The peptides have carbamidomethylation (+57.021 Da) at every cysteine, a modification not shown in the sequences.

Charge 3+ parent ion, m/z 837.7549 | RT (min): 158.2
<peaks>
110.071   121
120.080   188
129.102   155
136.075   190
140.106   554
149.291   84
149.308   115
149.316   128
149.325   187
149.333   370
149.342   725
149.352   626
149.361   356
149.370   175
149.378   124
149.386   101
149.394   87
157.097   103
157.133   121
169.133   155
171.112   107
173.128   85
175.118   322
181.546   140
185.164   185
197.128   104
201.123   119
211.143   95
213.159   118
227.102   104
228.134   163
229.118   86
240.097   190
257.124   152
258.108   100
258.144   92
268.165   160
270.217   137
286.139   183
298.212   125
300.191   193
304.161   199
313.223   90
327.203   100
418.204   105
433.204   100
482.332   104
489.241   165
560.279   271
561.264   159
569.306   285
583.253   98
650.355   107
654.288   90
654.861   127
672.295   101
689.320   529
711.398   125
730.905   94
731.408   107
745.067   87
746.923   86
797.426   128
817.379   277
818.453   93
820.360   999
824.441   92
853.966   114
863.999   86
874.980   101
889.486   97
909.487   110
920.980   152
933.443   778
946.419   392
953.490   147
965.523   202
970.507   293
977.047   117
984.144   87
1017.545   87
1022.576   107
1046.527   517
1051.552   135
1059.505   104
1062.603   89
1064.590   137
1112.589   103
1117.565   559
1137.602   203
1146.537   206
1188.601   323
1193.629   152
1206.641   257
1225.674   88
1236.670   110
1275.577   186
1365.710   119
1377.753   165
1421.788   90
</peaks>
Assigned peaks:
110.071 → H immonium
120.080 → F immonium
171.112 → b2+
175.118 → y1+
257.124 → internal-AAN
304.161 → y2+
418.204 → y3+
489.241 → y4+
560.279 → y5+
569.306 → b9++
672.295 → y6-NH3+
689.320 → y6+
817.379 → y7+
824.441 → b7+
946.419 → y8+
953.490 → b8+
1059.505 → y9+
1137.602 → b9+
1146.537 → y10+
1236.670 → b10+
1275.577 → y11+
1365.710 → b11+
Proposed sequence: AVIQHFQEK(+56.03)VESLEQEAANER (90%)
PTMs: propionylation on K9
Calculated mass: 2510.2401 Da
Error: +1.1 ppm
Matched intensity: 23%
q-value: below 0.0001
Taxon: Homo sapiens
Precursor neutral mass: 2510.243 Da

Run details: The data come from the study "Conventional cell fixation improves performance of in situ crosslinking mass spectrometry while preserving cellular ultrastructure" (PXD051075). Organisms in this study: Escherichia coli and Homo sapiens. Experimental condition: strain: A549; material: cells; treatment: 4% formaldehyde fixation; dose: 1 mM labeling reagent; time: 30 min labeling; medium: Ham's F-12K with 10% FBS. Peptides were produced with trypsin as the protease. The measurements used Orbitrap Eclipse as the mass spectrometer and HCD for fragmentation.